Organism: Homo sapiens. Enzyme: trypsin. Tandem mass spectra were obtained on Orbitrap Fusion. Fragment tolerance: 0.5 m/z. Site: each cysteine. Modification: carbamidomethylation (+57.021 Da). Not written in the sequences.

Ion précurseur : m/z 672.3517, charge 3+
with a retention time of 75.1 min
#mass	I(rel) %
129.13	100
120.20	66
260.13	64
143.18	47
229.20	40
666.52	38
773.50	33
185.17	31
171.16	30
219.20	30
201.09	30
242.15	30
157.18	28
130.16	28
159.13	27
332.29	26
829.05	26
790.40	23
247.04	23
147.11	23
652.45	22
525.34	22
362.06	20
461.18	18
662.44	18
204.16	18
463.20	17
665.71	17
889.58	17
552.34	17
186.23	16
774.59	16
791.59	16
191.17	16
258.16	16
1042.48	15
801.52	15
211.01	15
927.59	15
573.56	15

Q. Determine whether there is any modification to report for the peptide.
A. No modifications to list.

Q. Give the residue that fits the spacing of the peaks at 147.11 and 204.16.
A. Gap 57.05: glycine (G), residue mass 57.02.

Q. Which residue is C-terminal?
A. Lysine (K)

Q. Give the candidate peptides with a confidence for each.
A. LDLQEINNWVQAQMKGK, 99%

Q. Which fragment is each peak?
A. y_1-H2O = 129.13; y_1 = 147.11; imm W = 159.13; a_2 = 201.09; y_2 = 204.16; b_2 = 229.20; y_3 = 332.29; y_4 = 463.20; y_11²⁺ = 652.45; y_6 = 662.44; precursor-H2O³⁺ = 666.52; y_13²⁺ = 773.50; y_7 = 790.40; y_8 = 889.58